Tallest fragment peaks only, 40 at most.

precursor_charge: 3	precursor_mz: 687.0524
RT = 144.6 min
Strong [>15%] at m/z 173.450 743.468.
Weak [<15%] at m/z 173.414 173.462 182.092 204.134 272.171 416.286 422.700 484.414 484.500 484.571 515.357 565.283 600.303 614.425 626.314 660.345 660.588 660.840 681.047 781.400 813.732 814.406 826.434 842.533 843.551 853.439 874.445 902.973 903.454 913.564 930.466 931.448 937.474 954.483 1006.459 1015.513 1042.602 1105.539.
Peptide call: QAVSQKDLFEAVEVVLVGK (90%)
Mods: none | Precursor mass error: -0.4 ppm | Share of listed intensity explained: 29% | Bonds covered: 8 of 18 | Protein match: ATP-dependent zinc metalloprotease FtsH (ftsH, C0CXD4) | Residues: 397-415 | Measured neutral mass: 2058.135 Da
Ions assigned: 182.09 is b2-H2O+ | 204.13 is y2+ | 416.29 is y4+ | 515.36 is y5+ | 565.28 is b10-NH3++ | 600.30 is b11-H2O++ | 614.43 is y6+ | 681.05 is p-H2O+++ | 743.47 is y7+ | 842.53 is y8+ | 853.44 is b8-NH3+ | 913.56 is y9+ | 1042.60 is y10+

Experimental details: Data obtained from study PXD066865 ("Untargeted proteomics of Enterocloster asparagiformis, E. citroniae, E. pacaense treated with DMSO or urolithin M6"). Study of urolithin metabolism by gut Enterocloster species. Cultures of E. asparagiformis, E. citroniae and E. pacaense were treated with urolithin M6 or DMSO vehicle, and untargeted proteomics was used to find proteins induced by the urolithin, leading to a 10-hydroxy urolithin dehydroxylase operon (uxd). Experimental condition: material: cell lysate; treatment: vehicle (DMSO); time: 4 h. Peptides were generated by digestion with trypsin. Instrument | Orbitrap Fusion.